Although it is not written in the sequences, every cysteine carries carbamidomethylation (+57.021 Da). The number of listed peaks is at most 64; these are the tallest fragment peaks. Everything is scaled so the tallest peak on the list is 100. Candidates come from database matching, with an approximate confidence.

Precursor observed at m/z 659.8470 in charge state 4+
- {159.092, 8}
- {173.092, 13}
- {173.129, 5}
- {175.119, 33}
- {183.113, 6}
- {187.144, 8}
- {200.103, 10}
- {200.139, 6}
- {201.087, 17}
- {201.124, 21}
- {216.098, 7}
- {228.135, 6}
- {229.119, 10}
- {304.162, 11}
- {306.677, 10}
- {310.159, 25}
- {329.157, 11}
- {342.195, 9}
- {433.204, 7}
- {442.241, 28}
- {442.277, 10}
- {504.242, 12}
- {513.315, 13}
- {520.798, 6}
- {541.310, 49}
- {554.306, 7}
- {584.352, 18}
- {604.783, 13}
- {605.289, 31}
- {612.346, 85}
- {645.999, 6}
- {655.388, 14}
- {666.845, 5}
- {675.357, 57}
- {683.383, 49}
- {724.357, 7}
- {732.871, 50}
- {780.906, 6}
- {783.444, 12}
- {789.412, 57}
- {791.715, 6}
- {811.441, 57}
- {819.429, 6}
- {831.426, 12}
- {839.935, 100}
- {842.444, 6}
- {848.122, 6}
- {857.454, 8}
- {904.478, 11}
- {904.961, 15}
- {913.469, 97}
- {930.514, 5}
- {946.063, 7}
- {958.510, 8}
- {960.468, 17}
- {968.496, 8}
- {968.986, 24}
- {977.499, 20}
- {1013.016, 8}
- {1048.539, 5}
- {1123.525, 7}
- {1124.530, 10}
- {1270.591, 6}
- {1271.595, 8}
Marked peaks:
175.119	y1
304.162	y2
554.306	y8++
675.357	y10++
732.871	y11++
789.412	y12++
839.935	y13++
913.469	y14++
977.499	y15++
1013.016	y16++
1048.539	y17++
329.157	b3
442.241	b4
541.310	b5
612.346	b6
306.677	b6++
683.383	b7
342.195	b7++
811.441	b8
958.510	b9
513.315	y4-H2O
584.352	y5-H2O
666.845	y10-NH3++
724.357	y11-NH3++
780.906	y12-NH3++
831.426	y13-NH3++
904.961	y14-NH3++
968.496	y15-H2O++
968.986	y15-NH3++
655.388	a7
783.444	a8
930.514	a9
200.103	internal AQ
200.139	internal AK
201.124	internal DL-CO
229.119	internal DL
159.092	Imm-W
Hits:
1. RGDLVAAQFTLDNQWYRAKVER - 99%
Theoretical neutral mass: 2635.3619 Da; Share of listed intensity explained: 78%; Cleavages seen: 13 of 21; Observed mass: 2635.359 Da

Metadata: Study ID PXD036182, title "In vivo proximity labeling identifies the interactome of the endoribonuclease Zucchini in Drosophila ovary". In terms of species, the sample is from Drosophila melanogaster. The digest was prepared with trypsin. Fragmentation was carried out by HCD, with Orbitrap Eclipse as the instrument.